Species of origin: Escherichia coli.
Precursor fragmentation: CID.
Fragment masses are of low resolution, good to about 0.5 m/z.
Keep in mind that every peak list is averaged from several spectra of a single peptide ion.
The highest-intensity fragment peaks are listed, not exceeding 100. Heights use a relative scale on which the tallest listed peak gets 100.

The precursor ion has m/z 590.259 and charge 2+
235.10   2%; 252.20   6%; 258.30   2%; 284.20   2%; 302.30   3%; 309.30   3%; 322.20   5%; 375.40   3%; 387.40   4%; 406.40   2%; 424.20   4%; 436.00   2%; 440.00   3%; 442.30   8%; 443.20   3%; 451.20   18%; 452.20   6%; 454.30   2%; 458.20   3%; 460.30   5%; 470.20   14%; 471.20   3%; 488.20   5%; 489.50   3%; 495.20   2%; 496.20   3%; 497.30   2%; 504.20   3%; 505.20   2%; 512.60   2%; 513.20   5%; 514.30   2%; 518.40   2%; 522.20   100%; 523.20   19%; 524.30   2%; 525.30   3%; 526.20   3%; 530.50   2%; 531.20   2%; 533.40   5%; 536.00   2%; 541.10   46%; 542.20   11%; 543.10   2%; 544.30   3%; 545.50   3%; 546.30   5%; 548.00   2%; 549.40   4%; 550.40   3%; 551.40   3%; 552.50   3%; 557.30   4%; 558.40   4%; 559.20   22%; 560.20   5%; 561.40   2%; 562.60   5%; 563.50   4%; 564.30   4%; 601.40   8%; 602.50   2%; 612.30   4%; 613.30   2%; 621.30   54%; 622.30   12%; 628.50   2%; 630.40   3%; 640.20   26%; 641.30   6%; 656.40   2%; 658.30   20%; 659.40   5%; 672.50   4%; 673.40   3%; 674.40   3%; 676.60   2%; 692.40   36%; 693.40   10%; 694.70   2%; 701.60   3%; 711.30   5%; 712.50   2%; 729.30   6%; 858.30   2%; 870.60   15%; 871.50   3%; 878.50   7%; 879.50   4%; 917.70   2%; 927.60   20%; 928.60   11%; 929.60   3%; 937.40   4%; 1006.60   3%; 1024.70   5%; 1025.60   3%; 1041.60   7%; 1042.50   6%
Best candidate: EGDWAVAEM[+15.9949]R
P(correct): 99%
Mods: oxidation on M9
Bond coverage: 6 of 9
Protein's organism: Escherichia coli
Matched peaks: 522.20 = y4; 621.30 = y5; 692.40 = y6; 640.20 = b6-H2O; 559.20 = b5; 658.30 = b6; 523.20 = y4 M+1; 451.20 = y3; 470.20 = b4-H2O; 622.30 = y5 M+1; 693.40 = y6 M+1; 878.50 = y7; 729.30 = b7; 641.30 = b6-H2O M+1; 452.20 = y3 M+1; 711.30 = b7-H2O; 560.20 = b5 M+1; 488.20 = b4; 322.20 = y2; 659.40 = b6 M+1; 879.50 = y7 M+1; 504.20 = y4-H2O; 471.20 = b4-H2O M+1; 858.30 = b8